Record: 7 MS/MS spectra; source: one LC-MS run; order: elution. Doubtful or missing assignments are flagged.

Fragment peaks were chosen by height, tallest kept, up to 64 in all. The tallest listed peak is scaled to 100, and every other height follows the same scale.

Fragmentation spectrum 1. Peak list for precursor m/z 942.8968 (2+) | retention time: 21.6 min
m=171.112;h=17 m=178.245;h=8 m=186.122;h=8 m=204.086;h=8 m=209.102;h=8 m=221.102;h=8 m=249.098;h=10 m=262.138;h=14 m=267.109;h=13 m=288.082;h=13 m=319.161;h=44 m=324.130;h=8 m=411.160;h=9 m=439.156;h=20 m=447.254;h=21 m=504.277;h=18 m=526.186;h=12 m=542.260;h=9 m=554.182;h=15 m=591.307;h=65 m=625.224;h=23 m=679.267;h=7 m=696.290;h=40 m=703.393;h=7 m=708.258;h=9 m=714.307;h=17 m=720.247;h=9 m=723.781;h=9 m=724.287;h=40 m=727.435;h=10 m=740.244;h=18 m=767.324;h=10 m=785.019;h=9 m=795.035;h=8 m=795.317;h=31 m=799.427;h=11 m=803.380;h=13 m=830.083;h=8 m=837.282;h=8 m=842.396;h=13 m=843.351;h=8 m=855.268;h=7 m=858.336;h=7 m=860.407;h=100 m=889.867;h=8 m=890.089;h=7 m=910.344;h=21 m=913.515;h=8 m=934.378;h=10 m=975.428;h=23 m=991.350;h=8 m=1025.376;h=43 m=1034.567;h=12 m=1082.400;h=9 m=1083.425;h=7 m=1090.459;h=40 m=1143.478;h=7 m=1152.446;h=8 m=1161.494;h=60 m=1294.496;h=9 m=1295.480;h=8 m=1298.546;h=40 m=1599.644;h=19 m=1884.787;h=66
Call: no peptide assigned

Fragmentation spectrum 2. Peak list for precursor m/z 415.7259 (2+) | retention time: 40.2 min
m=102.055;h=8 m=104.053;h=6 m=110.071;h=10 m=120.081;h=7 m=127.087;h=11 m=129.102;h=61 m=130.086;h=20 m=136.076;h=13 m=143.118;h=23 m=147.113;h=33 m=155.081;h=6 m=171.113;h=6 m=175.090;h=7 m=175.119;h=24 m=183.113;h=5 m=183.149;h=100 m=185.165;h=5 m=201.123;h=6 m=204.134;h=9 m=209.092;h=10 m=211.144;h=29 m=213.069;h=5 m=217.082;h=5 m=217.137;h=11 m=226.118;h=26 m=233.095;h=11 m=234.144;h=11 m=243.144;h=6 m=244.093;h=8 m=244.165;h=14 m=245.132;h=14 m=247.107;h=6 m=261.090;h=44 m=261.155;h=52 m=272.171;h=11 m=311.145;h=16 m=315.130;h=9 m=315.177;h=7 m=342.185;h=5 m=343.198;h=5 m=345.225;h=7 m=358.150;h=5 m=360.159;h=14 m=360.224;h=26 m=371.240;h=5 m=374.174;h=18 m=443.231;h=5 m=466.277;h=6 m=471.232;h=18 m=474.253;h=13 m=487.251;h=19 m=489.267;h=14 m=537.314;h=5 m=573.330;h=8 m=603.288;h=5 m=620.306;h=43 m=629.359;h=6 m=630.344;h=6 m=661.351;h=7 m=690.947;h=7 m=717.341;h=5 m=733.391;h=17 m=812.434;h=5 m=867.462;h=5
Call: PIMEVNK, probability 99%
Chemical formula: C36H63N9O11S
Matched intensity: 49%
Annotation: 183.149 is a2, 129.102 is y1-H2O, 261.155 is y2, 620.306 is y5, 147.113 is y1, 211.144 is b2, 360.224 is y3, 130.086 is y1-NH3, 374.174 is int IME, 733.391 is y6, 489.267 is y4, 360.159 is int MEV, 102.055 is immonium E, 104.053 is immonium M, 243.144 is y2-H2O, 342.185 is b3, 343.198 is y3-NH3

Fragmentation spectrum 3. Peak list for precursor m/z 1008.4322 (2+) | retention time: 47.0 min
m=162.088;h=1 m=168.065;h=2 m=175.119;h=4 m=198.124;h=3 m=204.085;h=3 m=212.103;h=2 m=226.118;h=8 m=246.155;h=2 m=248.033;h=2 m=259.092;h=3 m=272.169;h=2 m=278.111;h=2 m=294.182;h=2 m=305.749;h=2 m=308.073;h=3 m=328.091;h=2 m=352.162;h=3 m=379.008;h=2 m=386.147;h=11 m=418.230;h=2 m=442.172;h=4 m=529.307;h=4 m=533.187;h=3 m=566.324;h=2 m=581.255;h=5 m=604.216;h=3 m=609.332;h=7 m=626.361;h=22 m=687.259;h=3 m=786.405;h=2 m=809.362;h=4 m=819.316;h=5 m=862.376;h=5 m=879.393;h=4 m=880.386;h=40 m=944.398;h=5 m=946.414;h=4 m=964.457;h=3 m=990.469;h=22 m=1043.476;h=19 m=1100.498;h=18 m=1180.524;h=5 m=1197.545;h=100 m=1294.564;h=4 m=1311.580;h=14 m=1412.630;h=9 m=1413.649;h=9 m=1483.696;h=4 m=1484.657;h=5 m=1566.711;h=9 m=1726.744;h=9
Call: PQC[Carbamidomethyl]M[Oxidation]ATNPGPC[Carbamidomethyl]C[Carbamidomethyl]PPSVAR, probability 99%
Chemical formula: C80H130N26O27S4
Matched intensity: 68%
Annotation: 1197.545 is y11, 626.361 is y6, 1043.476 is y9, 1100.498 is y10, 1311.580 is y12, 386.147 is b3, 1412.630 is y13, 1566.711 is y15-CH4SO, 1726.744 is y16-CH4SO, 226.118 is b2, 609.332 is y6-NH3, 1180.524 is y11-NH3, 819.316 is b7, 175.119 is y1, 529.307 is y5, 1483.696 is y14, 946.414 is y8, 442.172 is int C[Carbamidomethyl]PPS, 1294.564 is y12-NH3, 687.259 is b6-H2O, 308.073 is int C[Carbamidomethyl]M[Oxidation], 604.216 is b5, 533.187 is b4, 198.124 is a2, 786.405 is y7, 246.155 is y2, 212.103 is int NP

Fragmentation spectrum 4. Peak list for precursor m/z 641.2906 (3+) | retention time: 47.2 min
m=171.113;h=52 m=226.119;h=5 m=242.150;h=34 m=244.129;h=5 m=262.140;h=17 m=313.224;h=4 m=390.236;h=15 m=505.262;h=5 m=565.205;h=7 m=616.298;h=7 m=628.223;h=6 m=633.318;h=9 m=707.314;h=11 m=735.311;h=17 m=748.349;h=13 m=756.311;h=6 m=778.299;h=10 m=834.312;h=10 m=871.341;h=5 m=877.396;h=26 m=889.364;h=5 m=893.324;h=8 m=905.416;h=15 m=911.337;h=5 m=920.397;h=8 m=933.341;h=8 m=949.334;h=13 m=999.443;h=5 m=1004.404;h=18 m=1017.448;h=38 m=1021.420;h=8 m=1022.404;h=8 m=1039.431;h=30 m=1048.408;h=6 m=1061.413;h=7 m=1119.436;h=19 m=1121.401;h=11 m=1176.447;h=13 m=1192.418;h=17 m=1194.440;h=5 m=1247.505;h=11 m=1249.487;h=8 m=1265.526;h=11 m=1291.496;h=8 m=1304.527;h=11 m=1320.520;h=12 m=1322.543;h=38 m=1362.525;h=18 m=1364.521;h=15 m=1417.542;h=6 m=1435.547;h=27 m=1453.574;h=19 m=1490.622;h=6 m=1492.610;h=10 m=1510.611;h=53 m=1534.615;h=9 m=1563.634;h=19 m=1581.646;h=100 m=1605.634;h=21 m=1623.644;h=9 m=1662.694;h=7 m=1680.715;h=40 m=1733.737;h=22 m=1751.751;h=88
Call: AVAVAGMGPEPGDDQDKDK plus a sodium ion in place of a proton (+21.982 Da), site not determined, probability 90%
Annotation: 1581.646 is y15, 1751.751 is y17, 1510.611 is y14, 171.113 is b2, 1680.715 is y16, 1322.543 is y12, 1017.448 is y9, 242.150 is b3, 1733.737 is y17-H2O, 1563.634 is y15-H2O, 262.140 is y2, 390.236 is y3, 905.416 is b10, 748.349 is y6, 1304.527 is y12-H2O, 1265.526 is y11, 1247.505 is y11-H2O, 1492.610 is y14-H2O, 633.318 is y5, 920.397 is y8, 616.298 is y5-NH3, 1662.694 is y16-H2O, 628.223 is int PGDDQD, 505.262 is y4, 244.129 is y2-H2O, 999.443 is y9-H2O

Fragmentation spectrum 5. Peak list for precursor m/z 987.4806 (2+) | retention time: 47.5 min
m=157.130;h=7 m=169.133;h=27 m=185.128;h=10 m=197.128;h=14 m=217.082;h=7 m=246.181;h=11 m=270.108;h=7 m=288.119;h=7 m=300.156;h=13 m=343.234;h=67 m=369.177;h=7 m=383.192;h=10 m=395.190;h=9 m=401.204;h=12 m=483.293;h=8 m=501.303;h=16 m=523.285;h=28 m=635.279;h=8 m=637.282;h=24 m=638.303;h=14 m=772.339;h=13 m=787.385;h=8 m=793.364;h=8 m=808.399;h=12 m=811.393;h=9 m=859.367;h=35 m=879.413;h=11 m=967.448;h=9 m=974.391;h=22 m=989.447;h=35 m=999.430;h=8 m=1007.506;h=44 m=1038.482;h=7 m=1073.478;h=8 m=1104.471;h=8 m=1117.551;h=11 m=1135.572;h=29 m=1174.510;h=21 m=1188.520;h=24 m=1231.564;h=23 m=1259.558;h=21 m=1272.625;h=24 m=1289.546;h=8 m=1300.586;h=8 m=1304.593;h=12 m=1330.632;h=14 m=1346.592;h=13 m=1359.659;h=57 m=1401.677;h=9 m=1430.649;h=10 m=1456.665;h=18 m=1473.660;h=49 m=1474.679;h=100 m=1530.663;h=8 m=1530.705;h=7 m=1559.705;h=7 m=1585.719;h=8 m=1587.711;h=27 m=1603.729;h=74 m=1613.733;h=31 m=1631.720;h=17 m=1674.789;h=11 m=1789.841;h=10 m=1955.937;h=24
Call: IADTVDSHQAQAVDGTPVK + a sodium ion in place of a proton (+21.982 Da) (site open), probability 90%
Annotation: 1474.679 is y14, 1603.729 is a16, 343.234 is y3, 1359.659 is y13, 1473.660 is b14, 1007.506 is y10, 1613.733 is b16-H2O, 1135.572 is y11, 169.133 is int PV-CO, 1272.625 is y12, 1456.665 is y14-H2O, 1631.720 is b16, 501.303 is y5, 197.128 is int PV, 638.303 is y6, 300.156 is b3, 401.204 is b4, 1117.551 is y11-H2O, 1674.789 is y16, 246.181 is y2, 185.128 is b2, 1789.841 is y17, 383.192 is b4-H2O, 967.448 is b9, 787.385 is y15²⁺, 1530.663 is b15, 483.293 is y5-H2O, 288.119 is int ADT, 217.082 is int DT, 1038.482 is b10, 270.108 is int ADT-H2O

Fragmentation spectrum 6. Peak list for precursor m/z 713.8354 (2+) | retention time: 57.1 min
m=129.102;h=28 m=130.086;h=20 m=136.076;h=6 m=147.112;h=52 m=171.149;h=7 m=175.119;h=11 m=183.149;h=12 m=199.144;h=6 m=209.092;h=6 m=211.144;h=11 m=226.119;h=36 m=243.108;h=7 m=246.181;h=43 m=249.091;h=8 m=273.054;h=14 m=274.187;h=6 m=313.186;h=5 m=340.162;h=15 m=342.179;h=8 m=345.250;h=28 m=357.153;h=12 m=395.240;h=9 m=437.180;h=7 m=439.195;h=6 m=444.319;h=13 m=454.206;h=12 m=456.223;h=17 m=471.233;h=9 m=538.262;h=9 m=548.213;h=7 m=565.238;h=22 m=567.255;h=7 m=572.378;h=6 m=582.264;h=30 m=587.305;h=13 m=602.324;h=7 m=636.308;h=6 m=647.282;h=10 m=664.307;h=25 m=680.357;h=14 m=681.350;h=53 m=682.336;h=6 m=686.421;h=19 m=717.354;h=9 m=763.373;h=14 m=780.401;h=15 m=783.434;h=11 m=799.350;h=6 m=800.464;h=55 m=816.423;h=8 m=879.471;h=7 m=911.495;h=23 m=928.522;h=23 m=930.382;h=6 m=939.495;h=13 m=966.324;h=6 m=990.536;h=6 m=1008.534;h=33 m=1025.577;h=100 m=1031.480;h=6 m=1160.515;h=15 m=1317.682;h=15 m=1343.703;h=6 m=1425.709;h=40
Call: C[Pyro-carbamidomethyl]EEPQNNQVVVK, probability 75%; something unlisted, probability 25%
Annotation: 1025.577 is y9, 800.464 is y7, 147.112 is y1, 246.181 is y2, 226.119 is int PQ, 582.264 is int PQNNQ, 345.250 is y3, 129.102 is y1-H2O, 928.522 is y8, 911.495 is y8-NH3, 130.086 is y1-NH3, 686.421 is y6, 456.223 is int NNQV, 340.162 is int PQN, 273.054 is b2, 444.319 is y4, 454.206 is int PQNN, 357.153 is int QNN, 783.434 is y7-NH3, 342.179 is int NQV, 243.108 is int QN, 171.149 is int VV-CO, 199.144 is int VV, 966.324 is b8-NH3, 572.378 is y5

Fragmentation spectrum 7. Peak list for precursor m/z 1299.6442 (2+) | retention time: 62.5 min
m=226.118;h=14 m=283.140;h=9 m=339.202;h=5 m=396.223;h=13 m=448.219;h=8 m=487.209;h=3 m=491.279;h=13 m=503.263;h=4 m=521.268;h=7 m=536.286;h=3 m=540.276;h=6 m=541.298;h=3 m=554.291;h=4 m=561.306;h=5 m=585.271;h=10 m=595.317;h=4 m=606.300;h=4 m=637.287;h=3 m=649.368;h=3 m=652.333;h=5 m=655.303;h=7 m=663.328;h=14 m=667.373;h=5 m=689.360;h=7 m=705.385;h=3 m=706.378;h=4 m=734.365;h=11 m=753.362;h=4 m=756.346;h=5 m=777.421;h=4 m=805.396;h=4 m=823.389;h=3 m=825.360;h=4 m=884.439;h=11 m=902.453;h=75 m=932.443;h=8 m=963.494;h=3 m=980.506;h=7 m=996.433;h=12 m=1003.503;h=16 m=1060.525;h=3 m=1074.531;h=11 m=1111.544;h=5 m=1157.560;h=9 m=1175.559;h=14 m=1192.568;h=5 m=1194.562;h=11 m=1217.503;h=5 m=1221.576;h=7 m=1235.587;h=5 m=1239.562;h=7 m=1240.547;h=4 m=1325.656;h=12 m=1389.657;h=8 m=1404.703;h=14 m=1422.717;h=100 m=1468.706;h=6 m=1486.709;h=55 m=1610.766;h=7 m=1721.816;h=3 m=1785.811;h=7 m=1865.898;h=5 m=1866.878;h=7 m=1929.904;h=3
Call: ASLGPQLGAQGMPPAM[Oxidation]ATPAAGDKDTK as its M+1 isotope, probability 75%; ASIGPQLGAQGMPPAM[Oxidation]ATPAAGDKDTK as its M+1 isotope, probability 25%
I/L variants: identical fragment masses.
Annotation for the first candidate: 1422.717 is y15-CH4SO, 902.453 is y9, 1486.709 is y15, 1003.503 is y10, 663.328 is y6, 226.118 is int PQ, 1175.559 is b25²⁺, 491.279 is y4, 396.223 is int LGPQ, 1325.656 is y14-CH4SO, 734.365 is y7, 884.439 is y9-H2O, 1074.531 is y11, 585.271 is int PPAM[Oxidation]AT, 283.140 is int GPQ, 1389.657 is y14, 1785.811 is y18-NH3, 1610.766 is y17-CH4SO, 1221.576 is y12, 1866.878 is y20-CH4SO, 980.506 is b11, 1468.706 is y15-H2O, 540.276 is int PAAGDK, 339.202 is int PQL, 1111.544 is b12, 667.373 is b7, 706.378 is b8-H2O, 554.291 is b6, 606.300 is y5, 595.317 is int PQLGAQ, 777.421 is b9-H2O, 805.396 is y8, 649.368 is b7-H2O, 963.494 is b11-NH3, 536.286 is b6-H2O

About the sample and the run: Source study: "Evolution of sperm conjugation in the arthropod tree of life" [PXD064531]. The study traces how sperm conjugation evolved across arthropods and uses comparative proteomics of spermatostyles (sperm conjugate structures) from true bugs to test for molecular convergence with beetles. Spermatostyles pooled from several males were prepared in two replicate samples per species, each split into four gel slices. Recorded for this sample: organism: Cuerna striata; material: spermatostyles (pooled from several males); extract: SDS-PAGE gel slice, in-gel tryptic digest; fraction: gel slice 3. Digestion protease: trypsin. Acquisition was done on Orbitrap Fusion Lumos.